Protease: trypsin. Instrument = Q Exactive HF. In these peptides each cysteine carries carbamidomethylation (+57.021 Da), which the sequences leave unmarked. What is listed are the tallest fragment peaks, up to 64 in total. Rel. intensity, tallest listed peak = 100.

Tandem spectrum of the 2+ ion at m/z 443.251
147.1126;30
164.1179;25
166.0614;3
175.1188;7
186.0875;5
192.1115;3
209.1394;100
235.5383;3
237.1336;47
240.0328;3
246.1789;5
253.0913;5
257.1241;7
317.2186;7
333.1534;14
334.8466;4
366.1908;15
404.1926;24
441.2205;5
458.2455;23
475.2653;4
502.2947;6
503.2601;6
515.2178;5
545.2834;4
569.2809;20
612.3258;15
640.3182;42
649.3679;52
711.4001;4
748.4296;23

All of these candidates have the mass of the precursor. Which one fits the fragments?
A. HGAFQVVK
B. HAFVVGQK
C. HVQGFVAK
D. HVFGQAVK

The answer is HVFGQAVK, option D.

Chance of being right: 99%
What each peak is: 147.11 y1; 186.09 int GQ; 209.14 a2; 237.13 b2; 246.18 y2; 257.12 int GQA; 317.22 y3; 333.15 int FGQ; 366.19 b3-H2O; 404.19 int FGQA; 441.22 b4; 502.29 y5; 569.28 b5; 612.33 a6; 640.32 b6; 649.37 y6; 748.43 y7